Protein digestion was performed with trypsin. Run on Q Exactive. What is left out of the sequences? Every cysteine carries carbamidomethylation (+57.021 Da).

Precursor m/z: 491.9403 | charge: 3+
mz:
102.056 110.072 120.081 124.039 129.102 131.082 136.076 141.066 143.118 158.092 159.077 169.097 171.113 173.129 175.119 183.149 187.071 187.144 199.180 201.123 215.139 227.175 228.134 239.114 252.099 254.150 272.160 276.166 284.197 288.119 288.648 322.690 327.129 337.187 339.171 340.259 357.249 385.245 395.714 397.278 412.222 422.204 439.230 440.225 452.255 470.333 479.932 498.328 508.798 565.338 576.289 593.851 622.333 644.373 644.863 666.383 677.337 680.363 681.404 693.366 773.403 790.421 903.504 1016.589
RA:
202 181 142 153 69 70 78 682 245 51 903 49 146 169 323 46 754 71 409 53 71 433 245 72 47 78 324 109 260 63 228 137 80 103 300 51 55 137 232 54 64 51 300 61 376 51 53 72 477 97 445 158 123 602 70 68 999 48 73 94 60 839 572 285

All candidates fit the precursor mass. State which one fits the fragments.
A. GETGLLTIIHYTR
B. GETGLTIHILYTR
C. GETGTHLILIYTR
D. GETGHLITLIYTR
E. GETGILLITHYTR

The answer is E. The matched b and y ions number 14 for A, 10 for B, 8 for C, 8 for D and 18 for E.

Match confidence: firm
Labelled peaks:
immonium E 102.056
immonium H 110.072
immonium Y 136.076
internal-GI-CO 143.118
y1-NH3 158.092
a2 159.077
internal-GI 171.113
y1 175.119
b2 187.071
internal-IT-CO 187.144
internal-IL-CO 199.180
internal-IT 215.139
internal-IL 227.175
internal-TH 239.114
internal-TGI-H2O 254.150
internal-TGI 272.160
y2 276.166
internal-GIL 284.197
b3 288.119
y4^2+ 288.648
b4-H2O 327.129
y5^2+ 339.171
internal-ILL 340.259
internal-TGIL 385.245
y6^2+ 395.714
internal-GILL 397.278
y3-NH3 422.204
y3 439.230
y7^2+ 452.255
y8^2+ 508.798
y9^2+ 565.338
y4 576.289
y10^2+ 593.851
y11^2+ 644.373
b7-H2O 666.383
y5 677.337
y6 790.421
y7 903.504
y8 1016.589